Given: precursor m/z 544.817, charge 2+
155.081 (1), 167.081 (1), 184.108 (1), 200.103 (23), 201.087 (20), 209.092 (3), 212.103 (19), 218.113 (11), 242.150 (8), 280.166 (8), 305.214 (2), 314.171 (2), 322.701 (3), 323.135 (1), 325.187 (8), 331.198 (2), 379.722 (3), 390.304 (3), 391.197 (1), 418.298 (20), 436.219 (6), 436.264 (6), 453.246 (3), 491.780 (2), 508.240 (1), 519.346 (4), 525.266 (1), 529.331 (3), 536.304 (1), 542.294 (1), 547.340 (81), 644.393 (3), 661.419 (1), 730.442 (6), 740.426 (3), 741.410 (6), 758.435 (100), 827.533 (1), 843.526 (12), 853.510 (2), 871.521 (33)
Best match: (+304.21)-LEPNLQA (secure)
PTMs: a TMTpro tag on the N-terminus
Molecular formula: C42[13C]7H82N10[15N]2O15
Observed mass: 1087.619 Da
Termini: one end was not made by the enzyme
Residues the ladder does not order: Q6-A7
Ion assignments: 184.108 internal PN-CO, 200.103 y2-H2O, 201.087 y2-NH3, 212.103 internal PN, 218.113 y2, 242.150 internal LQ, 305.214 intact tag, 314.171 y3-NH3, 325.187 internal PNL, 331.198 y3, 390.304 a1, 418.298 b1, 453.246 internal PNLQ, 519.346 a2, 525.266 y5-NH3, 529.331 b2-H2O, 536.304 precursor-NH3²⁺, 542.294 y5, 547.340 b2, 644.393 b3, 730.442 a4, 740.426 b4-H2O, 741.410 b4-NH3, 758.435 b4, 843.526 a5, 853.510 b5-H2O, 871.521 b5

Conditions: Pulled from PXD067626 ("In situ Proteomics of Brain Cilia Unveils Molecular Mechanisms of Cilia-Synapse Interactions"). In terms of species, the sample is from Mus musculus. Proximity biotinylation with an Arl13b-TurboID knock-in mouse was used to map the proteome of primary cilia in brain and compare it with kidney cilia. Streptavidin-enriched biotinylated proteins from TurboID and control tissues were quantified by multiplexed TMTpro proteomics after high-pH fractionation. Conditions of this sample: extract: streptavidin-enriched biotinylated proteins; fraction: fraction 3. Protease used: trypsin. MS2 fragmentation method: HCD.